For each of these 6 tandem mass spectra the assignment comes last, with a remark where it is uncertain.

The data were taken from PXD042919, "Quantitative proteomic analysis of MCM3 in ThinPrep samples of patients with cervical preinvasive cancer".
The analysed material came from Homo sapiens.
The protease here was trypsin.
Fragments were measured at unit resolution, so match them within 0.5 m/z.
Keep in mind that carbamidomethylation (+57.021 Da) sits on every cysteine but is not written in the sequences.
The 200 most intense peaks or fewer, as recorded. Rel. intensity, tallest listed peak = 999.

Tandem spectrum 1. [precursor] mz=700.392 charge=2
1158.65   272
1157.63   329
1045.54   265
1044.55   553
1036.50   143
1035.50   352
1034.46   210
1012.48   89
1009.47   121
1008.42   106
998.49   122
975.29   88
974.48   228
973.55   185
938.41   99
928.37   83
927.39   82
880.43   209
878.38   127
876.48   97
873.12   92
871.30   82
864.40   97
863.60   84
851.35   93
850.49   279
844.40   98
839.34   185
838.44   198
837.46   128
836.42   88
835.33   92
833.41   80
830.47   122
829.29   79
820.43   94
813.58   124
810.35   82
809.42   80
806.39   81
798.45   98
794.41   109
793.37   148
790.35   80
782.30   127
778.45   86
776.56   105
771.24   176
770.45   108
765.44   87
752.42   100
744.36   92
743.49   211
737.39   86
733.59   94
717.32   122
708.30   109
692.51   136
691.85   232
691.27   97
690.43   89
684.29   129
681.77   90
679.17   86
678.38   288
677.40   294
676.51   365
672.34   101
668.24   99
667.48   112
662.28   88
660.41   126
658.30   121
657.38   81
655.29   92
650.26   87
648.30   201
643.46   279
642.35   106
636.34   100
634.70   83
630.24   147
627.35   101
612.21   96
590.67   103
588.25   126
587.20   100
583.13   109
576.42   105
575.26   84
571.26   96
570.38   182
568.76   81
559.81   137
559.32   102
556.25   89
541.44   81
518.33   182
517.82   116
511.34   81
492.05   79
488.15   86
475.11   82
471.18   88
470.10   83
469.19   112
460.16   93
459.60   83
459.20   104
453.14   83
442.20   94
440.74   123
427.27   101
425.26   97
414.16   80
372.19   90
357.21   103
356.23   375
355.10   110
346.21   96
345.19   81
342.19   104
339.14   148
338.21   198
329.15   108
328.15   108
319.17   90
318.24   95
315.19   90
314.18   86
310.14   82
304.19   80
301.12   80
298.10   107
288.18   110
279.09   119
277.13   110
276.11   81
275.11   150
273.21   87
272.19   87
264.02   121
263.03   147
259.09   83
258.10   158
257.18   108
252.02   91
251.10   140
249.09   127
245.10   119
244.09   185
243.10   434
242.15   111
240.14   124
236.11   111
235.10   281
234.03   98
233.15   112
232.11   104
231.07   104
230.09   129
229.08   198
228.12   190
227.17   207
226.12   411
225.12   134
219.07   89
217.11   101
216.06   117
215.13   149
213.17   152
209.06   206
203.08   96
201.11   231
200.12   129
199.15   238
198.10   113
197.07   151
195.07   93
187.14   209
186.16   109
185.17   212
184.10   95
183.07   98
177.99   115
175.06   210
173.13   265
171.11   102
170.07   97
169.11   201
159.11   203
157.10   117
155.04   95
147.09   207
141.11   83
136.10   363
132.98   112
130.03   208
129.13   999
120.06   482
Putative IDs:
1) NKLAE[+14.0157]LEEALQK (0.90)
Bond coverage: 10 of 11
Interpreted peaks: y1-H2O 129.13, y1 147.09, a2 215.13, b2-H2O 225.12, b2-NH3 226.12, b2 243.10, y2 275.11, a3 328.15, b3-H2O 338.21, b3 356.23, b3 isotope 357.21, b4 427.27, y4 459.20, y5 588.25, y6 717.32, y7 830.47, y8 973.55, b9 1012.48, y9 1044.55, y9 isotope 1045.54, y10 1157.63, y10 isotope 1158.65

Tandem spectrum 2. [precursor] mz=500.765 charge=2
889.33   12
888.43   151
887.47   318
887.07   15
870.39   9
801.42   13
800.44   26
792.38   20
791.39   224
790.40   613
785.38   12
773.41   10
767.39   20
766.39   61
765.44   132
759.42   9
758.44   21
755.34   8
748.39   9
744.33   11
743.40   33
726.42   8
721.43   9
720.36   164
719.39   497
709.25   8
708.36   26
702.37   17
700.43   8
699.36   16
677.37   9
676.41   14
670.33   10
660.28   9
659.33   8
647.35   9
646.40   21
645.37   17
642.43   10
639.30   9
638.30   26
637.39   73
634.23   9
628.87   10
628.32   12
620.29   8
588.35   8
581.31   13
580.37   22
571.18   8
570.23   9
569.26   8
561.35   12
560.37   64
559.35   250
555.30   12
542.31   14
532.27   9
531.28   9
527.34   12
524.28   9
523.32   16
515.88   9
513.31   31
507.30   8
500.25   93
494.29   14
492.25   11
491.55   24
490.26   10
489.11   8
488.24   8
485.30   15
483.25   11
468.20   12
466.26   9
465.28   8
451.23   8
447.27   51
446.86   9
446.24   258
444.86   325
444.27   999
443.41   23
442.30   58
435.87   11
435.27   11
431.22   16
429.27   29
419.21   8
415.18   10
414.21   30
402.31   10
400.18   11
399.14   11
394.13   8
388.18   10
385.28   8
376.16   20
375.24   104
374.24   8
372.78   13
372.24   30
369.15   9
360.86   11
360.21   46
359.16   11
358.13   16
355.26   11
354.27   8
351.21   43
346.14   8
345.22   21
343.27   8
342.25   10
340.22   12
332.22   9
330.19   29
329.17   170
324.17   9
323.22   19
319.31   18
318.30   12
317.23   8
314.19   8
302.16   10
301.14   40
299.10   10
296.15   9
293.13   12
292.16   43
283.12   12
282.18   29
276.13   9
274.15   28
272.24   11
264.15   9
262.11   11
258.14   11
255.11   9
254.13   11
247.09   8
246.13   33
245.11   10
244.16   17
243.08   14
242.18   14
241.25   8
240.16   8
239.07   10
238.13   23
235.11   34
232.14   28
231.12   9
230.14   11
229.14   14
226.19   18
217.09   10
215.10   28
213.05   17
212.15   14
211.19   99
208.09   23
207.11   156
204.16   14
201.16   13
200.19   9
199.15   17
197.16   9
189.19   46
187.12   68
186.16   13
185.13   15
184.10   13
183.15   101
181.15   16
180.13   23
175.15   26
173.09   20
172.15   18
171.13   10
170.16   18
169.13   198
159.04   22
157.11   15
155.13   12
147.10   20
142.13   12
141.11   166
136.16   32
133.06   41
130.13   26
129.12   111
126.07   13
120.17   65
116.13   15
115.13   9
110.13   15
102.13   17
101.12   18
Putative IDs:
1) IPACIAGE[+14.0157]R (0.65)
2) IPACIAGER[+14.0157] (0.25)
The doubt is over which residue is modified.
Interpreted peaks (top candidate): y1 175.15, a2 183.15, b2 211.19, b3 282.18, y2-NH3 301.14, y6²⁺ 360.21, y3 375.24, y3 isotope 376.16, a4 414.21, y4-NH3 429.27, b4 442.30, b4 isotope 443.41, y8²⁺ 444.27, y4 446.24, y5 559.35, y5 isotope 560.37, y6 719.39, y6 isotope 720.36, y7 790.40, y7 isotope 791.39, y8 887.47, y8 isotope 888.43

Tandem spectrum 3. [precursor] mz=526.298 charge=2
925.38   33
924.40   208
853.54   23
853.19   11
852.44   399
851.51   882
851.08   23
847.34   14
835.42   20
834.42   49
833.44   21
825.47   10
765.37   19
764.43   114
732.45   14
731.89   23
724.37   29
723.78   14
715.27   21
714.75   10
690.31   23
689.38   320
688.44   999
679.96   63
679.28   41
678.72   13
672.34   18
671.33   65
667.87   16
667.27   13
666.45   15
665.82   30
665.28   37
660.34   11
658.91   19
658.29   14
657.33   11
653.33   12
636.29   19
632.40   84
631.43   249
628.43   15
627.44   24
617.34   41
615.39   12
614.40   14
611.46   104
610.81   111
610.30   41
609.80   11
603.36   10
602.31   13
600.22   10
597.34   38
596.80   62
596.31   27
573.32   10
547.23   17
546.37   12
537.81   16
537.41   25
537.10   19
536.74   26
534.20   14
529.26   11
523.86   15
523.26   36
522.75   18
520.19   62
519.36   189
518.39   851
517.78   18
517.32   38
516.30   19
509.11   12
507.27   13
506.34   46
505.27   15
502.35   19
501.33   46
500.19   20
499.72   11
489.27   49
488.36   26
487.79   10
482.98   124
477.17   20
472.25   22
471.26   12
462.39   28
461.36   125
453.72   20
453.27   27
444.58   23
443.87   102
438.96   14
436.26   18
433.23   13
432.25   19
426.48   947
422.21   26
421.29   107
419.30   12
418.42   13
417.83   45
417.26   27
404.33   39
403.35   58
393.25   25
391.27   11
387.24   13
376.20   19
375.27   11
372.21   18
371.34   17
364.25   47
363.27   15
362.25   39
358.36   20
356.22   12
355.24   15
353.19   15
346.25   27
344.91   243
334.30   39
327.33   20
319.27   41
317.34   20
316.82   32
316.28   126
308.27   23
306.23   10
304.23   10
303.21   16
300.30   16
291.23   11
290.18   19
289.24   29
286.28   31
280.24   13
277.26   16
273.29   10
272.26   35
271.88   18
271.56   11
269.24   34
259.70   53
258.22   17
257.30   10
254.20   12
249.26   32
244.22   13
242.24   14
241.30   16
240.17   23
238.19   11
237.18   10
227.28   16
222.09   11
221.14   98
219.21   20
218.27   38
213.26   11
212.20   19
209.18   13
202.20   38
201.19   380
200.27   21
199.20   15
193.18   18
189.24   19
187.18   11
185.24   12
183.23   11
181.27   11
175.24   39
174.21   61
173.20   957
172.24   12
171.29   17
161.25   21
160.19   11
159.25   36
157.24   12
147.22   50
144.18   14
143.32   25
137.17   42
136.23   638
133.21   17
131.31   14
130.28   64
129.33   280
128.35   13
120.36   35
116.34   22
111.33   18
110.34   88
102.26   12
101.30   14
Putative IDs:
1) SLYGLGGSK[+14.0157]R (0.85)
2) something else (0.15)
Bond coverage: 6 of 9
Interpreted peaks: imm(Y) 136.23, a2 173.20, b2 201.19, y6²⁺ 316.28, y7²⁺ 344.91, b3-H2O 346.25, b3 364.25, a4 393.25, b4-H2O 403.35, b4 421.29, b4 isotope 422.21, y8²⁺ 426.48, y4 461.36, y4 isotope 462.39, y9²⁺ 482.98, y5-NH3 501.33, y5-NH3 isotope 502.35, y5 518.39, y5 isotope 519.36, y6 631.43, y6 isotope 632.40, y7 688.44, y7 isotope 689.38, y8 851.51, y8 isotope 852.44

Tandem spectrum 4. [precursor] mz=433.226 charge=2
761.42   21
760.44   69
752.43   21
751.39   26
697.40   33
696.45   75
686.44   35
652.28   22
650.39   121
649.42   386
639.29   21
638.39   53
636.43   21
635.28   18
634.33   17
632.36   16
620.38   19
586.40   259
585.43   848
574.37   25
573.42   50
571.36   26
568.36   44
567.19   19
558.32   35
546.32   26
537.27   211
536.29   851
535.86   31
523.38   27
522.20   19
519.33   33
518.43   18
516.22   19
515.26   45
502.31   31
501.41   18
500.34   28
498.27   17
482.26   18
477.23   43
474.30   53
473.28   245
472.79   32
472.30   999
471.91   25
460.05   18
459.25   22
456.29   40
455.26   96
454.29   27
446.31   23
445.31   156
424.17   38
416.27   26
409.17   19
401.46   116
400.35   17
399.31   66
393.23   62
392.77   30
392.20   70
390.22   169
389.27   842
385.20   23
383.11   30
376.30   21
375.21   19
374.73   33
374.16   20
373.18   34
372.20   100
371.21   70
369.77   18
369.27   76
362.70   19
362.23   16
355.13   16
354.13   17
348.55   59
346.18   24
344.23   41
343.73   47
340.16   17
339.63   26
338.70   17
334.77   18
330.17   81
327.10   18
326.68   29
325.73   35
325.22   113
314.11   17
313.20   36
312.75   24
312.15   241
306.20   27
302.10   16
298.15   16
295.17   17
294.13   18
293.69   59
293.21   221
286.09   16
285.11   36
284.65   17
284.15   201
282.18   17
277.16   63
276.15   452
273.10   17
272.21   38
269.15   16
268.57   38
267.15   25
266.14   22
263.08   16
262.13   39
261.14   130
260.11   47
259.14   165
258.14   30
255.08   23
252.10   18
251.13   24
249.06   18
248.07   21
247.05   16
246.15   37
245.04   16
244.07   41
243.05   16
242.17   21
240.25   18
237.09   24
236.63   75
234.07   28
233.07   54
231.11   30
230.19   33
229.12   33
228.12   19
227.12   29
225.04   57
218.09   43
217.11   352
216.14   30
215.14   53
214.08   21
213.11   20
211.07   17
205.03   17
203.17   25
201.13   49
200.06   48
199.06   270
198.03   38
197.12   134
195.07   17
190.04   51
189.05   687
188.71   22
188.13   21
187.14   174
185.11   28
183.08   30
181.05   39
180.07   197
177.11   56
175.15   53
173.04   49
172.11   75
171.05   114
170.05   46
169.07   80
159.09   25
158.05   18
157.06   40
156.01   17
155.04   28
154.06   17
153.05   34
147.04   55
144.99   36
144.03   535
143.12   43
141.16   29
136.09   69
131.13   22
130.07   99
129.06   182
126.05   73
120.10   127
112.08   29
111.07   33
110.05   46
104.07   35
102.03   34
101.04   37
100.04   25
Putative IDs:
1) DTLM[+15.9949]ISR[+14.0157] (0.90)
Bond coverage: 4 of 6
Interpreted peaks: y1-H2O 171.05, a2 or y1 189.05, b2-H2O 199.06, b2 217.11, y2-NH3 259.14, y2 276.15, b3-H2O 312.15, y5²⁺ 325.22, b3 330.17, y3-NH3 372.20, y3-NH3 isotope 373.18, y3 389.27, y3 isotope 390.22, b4 477.23, y4 536.29, y4 isotope 537.27, y5 649.42, y5 isotope 650.39

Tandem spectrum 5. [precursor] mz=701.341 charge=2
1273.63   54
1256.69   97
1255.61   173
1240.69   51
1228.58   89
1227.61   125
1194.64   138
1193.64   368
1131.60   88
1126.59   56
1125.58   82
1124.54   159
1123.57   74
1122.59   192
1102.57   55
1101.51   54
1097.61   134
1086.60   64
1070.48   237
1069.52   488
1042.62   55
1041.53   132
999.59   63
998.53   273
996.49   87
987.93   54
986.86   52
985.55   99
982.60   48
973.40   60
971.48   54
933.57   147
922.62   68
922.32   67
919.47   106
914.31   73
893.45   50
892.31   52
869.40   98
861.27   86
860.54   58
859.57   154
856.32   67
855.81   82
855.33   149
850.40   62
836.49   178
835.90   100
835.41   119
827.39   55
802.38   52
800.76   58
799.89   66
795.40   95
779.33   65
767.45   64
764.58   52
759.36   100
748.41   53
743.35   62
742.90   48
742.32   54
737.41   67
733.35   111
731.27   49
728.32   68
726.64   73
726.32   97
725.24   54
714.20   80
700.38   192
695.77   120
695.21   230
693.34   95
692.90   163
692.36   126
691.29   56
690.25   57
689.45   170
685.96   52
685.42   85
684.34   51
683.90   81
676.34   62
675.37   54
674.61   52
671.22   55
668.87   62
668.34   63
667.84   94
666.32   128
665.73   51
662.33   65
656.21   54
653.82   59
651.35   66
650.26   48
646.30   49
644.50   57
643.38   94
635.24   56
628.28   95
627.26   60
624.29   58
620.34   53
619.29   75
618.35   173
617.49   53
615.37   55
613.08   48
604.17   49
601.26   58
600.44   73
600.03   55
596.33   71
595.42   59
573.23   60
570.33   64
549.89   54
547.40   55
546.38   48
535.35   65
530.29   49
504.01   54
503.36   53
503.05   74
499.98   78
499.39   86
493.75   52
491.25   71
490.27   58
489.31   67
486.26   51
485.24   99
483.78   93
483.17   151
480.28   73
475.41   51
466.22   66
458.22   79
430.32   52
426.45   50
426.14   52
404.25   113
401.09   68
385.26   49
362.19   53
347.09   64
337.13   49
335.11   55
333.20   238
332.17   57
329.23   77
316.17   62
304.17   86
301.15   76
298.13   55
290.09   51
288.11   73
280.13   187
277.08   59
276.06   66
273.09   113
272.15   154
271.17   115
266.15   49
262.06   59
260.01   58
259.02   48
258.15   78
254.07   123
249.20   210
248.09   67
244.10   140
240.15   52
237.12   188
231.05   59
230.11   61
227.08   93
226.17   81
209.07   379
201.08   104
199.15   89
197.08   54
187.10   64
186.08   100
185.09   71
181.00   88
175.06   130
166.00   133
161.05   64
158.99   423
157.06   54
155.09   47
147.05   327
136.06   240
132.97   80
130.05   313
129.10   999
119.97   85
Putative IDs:
1) NRPDSGVEE[+14.0157]AWK (0.45)
2) NRPDSGVE[+14.0157]EAWK (0.40)
The doubt is over which residue is modified.
Interpreted peaks (top candidate): y1-H2O 129.10, y1 147.05, imm(W) 158.99, b2-NH3 254.07, b2 271.17, y2-NH3 316.17, y2 333.20, y3 404.25, b4-NH3 466.22, b4 483.17, y4-NH3 530.29, y4 547.40, b5 570.33, b6 627.26, y5 676.34, parent-H2O²⁺ 692.36, b7 726.32, b8 855.33, y8 919.47, b9 998.53, b9 isotope 999.59, a10 1041.53, b10 1069.52, b10 isotope 1070.48, y10 1131.60, a11 1227.61, b11 1255.61, b11 isotope 1256.69

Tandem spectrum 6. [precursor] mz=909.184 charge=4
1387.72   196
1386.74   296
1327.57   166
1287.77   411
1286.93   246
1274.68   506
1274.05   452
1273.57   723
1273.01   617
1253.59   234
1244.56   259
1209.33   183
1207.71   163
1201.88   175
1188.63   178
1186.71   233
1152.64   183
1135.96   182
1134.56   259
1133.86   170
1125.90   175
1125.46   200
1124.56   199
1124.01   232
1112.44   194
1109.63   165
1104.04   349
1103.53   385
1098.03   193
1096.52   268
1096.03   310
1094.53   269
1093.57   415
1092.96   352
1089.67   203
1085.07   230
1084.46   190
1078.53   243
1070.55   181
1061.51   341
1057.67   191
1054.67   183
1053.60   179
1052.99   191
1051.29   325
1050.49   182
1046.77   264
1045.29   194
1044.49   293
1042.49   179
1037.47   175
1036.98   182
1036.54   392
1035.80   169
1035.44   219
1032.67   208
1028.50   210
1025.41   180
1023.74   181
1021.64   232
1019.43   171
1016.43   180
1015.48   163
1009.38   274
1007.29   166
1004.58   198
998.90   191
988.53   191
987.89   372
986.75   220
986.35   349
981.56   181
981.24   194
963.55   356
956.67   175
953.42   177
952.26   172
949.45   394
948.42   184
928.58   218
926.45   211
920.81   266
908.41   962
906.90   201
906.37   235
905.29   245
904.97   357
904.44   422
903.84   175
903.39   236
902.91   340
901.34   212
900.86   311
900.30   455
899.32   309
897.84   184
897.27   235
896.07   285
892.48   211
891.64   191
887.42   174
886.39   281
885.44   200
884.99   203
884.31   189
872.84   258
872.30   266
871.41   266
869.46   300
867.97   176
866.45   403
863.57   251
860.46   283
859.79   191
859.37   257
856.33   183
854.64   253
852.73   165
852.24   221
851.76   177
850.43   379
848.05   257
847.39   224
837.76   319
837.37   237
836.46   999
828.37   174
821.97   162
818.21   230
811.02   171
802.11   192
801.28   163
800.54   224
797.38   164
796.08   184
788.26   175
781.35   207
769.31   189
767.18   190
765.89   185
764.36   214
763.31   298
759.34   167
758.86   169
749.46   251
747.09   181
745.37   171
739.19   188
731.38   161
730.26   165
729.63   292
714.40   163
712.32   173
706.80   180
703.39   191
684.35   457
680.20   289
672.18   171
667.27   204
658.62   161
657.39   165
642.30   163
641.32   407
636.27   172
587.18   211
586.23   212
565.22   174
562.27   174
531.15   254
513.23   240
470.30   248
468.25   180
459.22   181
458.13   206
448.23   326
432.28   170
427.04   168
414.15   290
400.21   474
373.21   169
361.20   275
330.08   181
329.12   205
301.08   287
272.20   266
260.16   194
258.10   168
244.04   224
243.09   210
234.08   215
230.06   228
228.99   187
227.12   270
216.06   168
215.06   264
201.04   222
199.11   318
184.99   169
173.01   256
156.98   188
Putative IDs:
1) VDNALQSGNSQESVTEQDSKD[+14.0157]STYSLSSTLTLSK (0.15)
2) VDNALQSGNSQESVTEQD[+14.0157]SKDSTYSLSSTLTLSK (0.05)
3) VDNALQSGNSQE[+14.0157]SVTEQDSKDSTYSLSSTLTLSK (0.05)
4) VDNALQSGNSQESVTEQDSK[+14.0157]DSTYSLSSTLTLSK (0.05)
5) something else (0.70)
The doubt is over which residue is modified.
Interpreted peaks (top candidate): b2 215.06, y2 234.08, a3 301.08, b3 329.12, b4 400.21, y4 448.23, b5 513.23, b6 641.32, b6 isotope 642.30, y7 749.46, y8 836.46, y8 isotope 837.37, y16²⁺ 866.45, b9 899.32, parent-H2O⁴⁺ 904.97, y9 949.45, b10 986.35, y18²⁺ 987.89, y10 1036.54, y20²⁺ 1103.53, b21²⁺ 1124.01, y21²⁺ 1152.64, y13 1387.72